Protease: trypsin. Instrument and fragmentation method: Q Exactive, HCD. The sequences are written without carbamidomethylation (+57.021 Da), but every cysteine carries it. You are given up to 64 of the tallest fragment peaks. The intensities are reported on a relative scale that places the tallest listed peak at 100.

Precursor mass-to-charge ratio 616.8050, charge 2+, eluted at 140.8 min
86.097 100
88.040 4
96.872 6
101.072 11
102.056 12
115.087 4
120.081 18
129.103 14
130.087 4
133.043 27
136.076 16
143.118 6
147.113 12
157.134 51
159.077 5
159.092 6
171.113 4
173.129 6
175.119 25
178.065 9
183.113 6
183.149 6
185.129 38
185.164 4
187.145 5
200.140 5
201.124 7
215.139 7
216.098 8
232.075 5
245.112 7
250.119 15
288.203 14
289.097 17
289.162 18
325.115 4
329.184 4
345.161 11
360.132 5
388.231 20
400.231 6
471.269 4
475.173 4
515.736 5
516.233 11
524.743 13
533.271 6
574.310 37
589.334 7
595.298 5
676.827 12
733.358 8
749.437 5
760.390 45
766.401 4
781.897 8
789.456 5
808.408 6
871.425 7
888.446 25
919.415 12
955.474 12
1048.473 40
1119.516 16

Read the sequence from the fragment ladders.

The precursor appears at m/z 616.8050 with charge 2+; its neutral mass is 1231.595 Da.

y series | from C-terminus | start H2O + H+ (19.018):
y1 175.119: +156.101 = R
y2 289.162: +114.043 = N
y3 388.231: +99.069 = V
y4 574.310: +186.079 = W
y5 760.390: +186.080 = W
y6 888.446: +128.056 = Q
y7 1048.473: +160.027 = C(+57.02)
y8 1119.516: +71.043 = A
From the final y ion to the whole peptide (MH+): 113.09 = L/I

b ladder as read from the N-terminus, with a proton (1.007) as the base:
b2 185.129: +184.122 = a gap that fits A + L/I (order open)
b3 345.161: +160.032 = C(+57.02)

The matched peptide reads IACQWWVNR and has a calculated mass of 1231.592 Da. Caveat: nothing in these steps tells L from I.

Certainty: near certain
Annotation: 86.097 imm. L/I, 101.072 imm. Q, 133.043 imm. C(cam), 157.134 a2+, 159.092 imm. W, 175.119 y1+, 185.129 b2+, 232.075 int. AC, 289.097 int. CQ, 289.162 y2+, 345.161 b3+, 360.132 int. ACQ, 388.231 y3+, 475.173 int. CQW, 516.233 y7-NH3++, 524.743 y7++, 574.310 y4+, 760.390 y5+, 871.425 y6-NH3+, 888.446 y6+, 1048.473 y7+, 1119.516 y8+